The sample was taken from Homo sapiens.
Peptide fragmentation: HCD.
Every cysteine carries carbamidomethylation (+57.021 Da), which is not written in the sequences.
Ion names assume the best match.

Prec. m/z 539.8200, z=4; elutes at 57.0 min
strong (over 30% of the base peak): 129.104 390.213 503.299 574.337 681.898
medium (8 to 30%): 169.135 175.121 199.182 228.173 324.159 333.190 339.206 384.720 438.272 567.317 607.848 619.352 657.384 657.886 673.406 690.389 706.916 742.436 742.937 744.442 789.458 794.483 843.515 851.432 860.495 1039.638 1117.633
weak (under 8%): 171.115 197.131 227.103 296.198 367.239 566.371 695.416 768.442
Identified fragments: 175.121 y1 +R; 333.190 y3 +AS; 390.213 y4 +G; 503.299 y5 +L; 574.337 y6 +A; 673.406 y7 +V; 744.442 y8 +A; 843.515 y9 +V; 1039.638 y11 +PV; 681.898 y14++ +PPE; 228.173 b2 +VK; 566.371 b5 +PLQ; 794.483 b7 +VE; 1117.633 b10 +PPE; 607.848 b11++ +P; 657.384 b12++ +V; 706.916 b13++ +V; 742.436 b14++ +A; 169.135 int PV-CO; 171.115 int VA; 197.131 int PV; 227.103 int EP; 296.198 int PVV; 324.159 int EPP; 339.206 int PLQ; 367.239 int PVVA; 438.272 int PLQV; 567.317 int PLQVE; 619.352 int PPEPVV; 657.886 b12++ isotope; 742.937 b14++ isotope
Possible identities: {"VKPLQVEPPEPVVAVALGASR": "firm"}
Elemental formula: C98H166N26O28 | Monoisotopic mass: 2155.2365 Da | Mass error: +6.7 ppm | Explained intensity: 82% | Order not shown by the fragments: V1-K2, P3-Q5, V6-E7, P8-E10, A19-S20